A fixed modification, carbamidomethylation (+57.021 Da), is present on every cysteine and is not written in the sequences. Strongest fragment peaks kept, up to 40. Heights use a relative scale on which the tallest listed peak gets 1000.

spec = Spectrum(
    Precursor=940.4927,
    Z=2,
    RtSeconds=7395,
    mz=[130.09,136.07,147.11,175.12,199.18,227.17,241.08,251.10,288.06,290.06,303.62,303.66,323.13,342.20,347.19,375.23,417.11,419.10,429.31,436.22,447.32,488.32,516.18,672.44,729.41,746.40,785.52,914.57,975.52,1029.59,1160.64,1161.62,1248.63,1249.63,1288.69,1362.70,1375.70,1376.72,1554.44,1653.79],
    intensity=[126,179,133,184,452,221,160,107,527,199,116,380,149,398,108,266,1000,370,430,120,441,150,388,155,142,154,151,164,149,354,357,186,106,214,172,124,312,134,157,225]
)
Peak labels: y_1 (175.12) | y_3 (375.23) | y_4 (488.32) | y_6 (672.44) | y_7 (785.52) | y_8 (914.57) | y_9 (1029.59) | y_10 (1160.64) | y_11 (1288.69) | y_12 (1375.70) | y_14 (1653.79) | b_2 (227.17) | b_3 (342.20) | a_2 (199.18) | imm(Y) (136.07)
Peptide call: IIDYSQMDELALLSLR (prob. 0.99)
Monoisotopic mass: 1878.9761 Da | Precursor mass error: -2.8 ppm | Intensity explained: 38% | Backbone bonds with an ion: 12 of 15 | Protein match: Protein RRP5 homolog (PDCD11, Q14690) | Observed mass: 1878.971 Da

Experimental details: Organisms in this study: Caenorhabditis elegans and Homo sapiens. Protease: trypsin. The peptide ions were fragmented by HCD; the mass spectrometer was Q Exactive HF.